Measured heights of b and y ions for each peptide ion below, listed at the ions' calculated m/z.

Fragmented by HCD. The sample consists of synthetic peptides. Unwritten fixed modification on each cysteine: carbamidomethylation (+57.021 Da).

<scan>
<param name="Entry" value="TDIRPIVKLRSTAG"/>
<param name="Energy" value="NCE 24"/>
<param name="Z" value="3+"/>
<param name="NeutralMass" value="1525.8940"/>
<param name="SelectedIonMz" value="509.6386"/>
<m_z>147.076 217.082 292.164 302.674 348.706 366.722 398.240 416.256 462.287 486.267 491.257 518.829 521.324 596.880 599.375 604.341 655.917 690.920 696.404 713.430 726.438 732.436 795.472 831.505 923.567</m_z>
<abundance>12 34 10 5 18 40 17 25 9 6 30 12 6 11 11 100 95 18 55 32 22 64 68 9 7</abundance>
<ann>"y2" "b2" "b5++" "y6++" "b6++" "y7++" "b7++" "y8++" "b8++" "b4" "y5" "b9++" "y10++" "b10++" "y11++" "y6" "y12++" "b12++" "b6" "y13++" "b13++" "y7" "b7" "y8" "b8"</ann>
</scan>

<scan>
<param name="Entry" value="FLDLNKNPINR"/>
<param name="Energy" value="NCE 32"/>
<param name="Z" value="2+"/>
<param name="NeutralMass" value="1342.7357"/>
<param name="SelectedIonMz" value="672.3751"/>
<m_z>175.119 261.160 289.162 371.222 376.187 402.246 428.243 484.785 489.271 499.299 542.299 598.841 603.314 613.342 731.409 741.437 845.452 855.480 942.504 968.564 1055.588 1083.591 1196.675</m_z>
<abundance>17 30 12 5 76 4 9 17 4 100 39 23 5 81 3 47 12 68 1 26 2 61 3</abundance>
<ann>"y1" "b2" "y2" "y6++" "b3" "y3" "y7++" "y8++" "b4" "y4" "y9++" "y10++" "b5" "y5" "b6" "y6" "b7" "y7" "b8" "y8" "b9" "y9" "y10"</ann>
</scan>

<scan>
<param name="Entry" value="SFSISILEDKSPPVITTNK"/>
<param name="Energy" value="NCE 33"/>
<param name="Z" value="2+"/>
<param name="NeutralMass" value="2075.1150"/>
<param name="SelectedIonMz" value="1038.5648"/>
<m_z>147.113 235.108 261.156 322.140 362.203 435.224 463.251 522.256 576.335 600.335 635.340 721.398 748.424 772.456 777.940 821.457 869.509 921.515 956.541 992.494 1084.636 1199.663 1207.620 1328.706 1441.790 1500.794 1641.906</m_z>
<abundance>16 16 22 32 19 7 45 13 23 3 3 4 2 11 4 11 100 8 61 4 20 20 34 22 27 3 8</abundance>
<ann>"y1" "b2" "y2" "b3" "y3" "b4" "y4" "b5" "y5" "y11++" "b6" "y13++" "b7" "y7" "y14++" "y15++" "y8" "y17++" "y9" "b9" "y10" "y11" "b11" "y12" "y13" "b14" "y15"</ann>
</scan>

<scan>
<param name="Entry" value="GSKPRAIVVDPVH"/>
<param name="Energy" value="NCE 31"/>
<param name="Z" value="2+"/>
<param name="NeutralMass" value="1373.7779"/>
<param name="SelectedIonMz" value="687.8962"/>
<m_z>156.077 255.145 352.198 467.225 503.296 512.301 551.822 560.827 566.293 665.362 710.431 809.499 908.568 1023.595 1120.647 1219.716</m_z>
<abundance>100 5 34 4 1 6 2 4 1 1 2 2 5 49 2 32</abundance>
<ann>"y1" "y2" "y3" "y4" "y9++" "b10++" "y10++" "b11++" "y5" "y6" "b7" "b8" "b9" "b10" "b11" "b12"</ann>
</scan>

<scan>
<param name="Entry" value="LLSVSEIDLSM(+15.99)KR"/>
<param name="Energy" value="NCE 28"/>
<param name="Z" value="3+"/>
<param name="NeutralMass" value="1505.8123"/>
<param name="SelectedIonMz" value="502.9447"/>
<m_z>175.119 227.175 303.214 314.207 325.686 383.200 439.742 450.249 504.263 537.281 547.779 597.313 640.829 650.365 697.371 765.392 878.476 1094.551</m_z>
<abundance>4 20 1 2 3 1 2 1 2 3 25 9 100 4 24 7 4 5</abundance>
<ann>"y1" "b2" "y2" "b3" "y5++" "y6++" "y7++" "y3" "y8++" "y4" "y9++" "y10++" "y11++" "y5" "y12++" "y6" "y7" "y9"</ann>
</scan>

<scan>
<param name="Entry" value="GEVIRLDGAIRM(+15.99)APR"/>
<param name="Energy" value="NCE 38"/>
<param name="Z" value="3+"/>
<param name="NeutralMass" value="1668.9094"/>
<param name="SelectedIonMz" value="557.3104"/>
<m_z>175.119 187.071 272.172 278.166 286.140 343.209 380.218 399.224 444.248 456.251 490.244 501.761 555.325 558.303 590.844 664.361 699.880 748.406 783.436 840.457 911.495 1024.579</m_z>
<abundance>65 97 27 2 58 46 1 11 50 2 8 4 23 11 30 5 3 4 100 16 33 8</abundance>
<ann>"y1" "b2" "y2" "b5++" "b3" "y3" "y6++" "b4" "y8++" "b9++" "y4" "y9++" "b5" "y10++" "b11++" "b12++" "b13++" "b14++" "b7" "b8" "b9" "b10"</ann>
</scan>

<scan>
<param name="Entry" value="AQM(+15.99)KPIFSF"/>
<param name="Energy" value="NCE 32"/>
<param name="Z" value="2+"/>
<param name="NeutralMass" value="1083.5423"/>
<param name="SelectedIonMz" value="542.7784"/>
<m_z>166.086 200.103 253.118 347.138 400.187 475.233 507.260 572.286 610.324 685.370 738.419 832.439 885.454 919.471</m_z>
<abundance>97 54 100 17 10 5 4 4 31 24 20 25 33 6</abundance>
<ann>"y1" "b2" "y2" "b3" "y3" "b4" "y8++" "b5" "y5" "b6" "y6" "b7" "y7" "b8"</ann>
</scan>

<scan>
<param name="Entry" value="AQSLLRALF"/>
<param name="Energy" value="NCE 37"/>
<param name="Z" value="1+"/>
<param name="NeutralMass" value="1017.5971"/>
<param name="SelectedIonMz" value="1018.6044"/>
<m_z>166.086 200.103 287.135 400.219 506.309 513.303 619.393 669.404 740.441 819.509 853.525</m_z>
<abundance>14 62 100 27 18 7 10 65 17 13 16</abundance>
<ann>"y1" "b2" "b3" "b4" "y4" "b5" "y5" "b6" "b7" "y7" "b8"</ann>
</scan>

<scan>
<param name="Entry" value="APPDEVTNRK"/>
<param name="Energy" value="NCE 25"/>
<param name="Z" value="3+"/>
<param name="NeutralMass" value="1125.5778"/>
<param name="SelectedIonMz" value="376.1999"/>
<m_z>147.113 169.097 209.132 259.656 266.150 303.214 309.190 373.711 381.177 417.257 431.225 479.751 510.219 518.305 528.278 617.373 746.416 861.442 958.495</m_z>
<abundance>1 10 1 1 1 1 1 4 1 3 5 100 1 12 19 5 8 9 1</abundance>
<ann>"y1" "b2" "y3++" "y4++" "b3" "y2" "y5++" "y6++" "b4" "y3" "y7++" "y8++" "b5" "y4" "y9++" "y5" "y6" "y7" "y8"</ann>
</scan>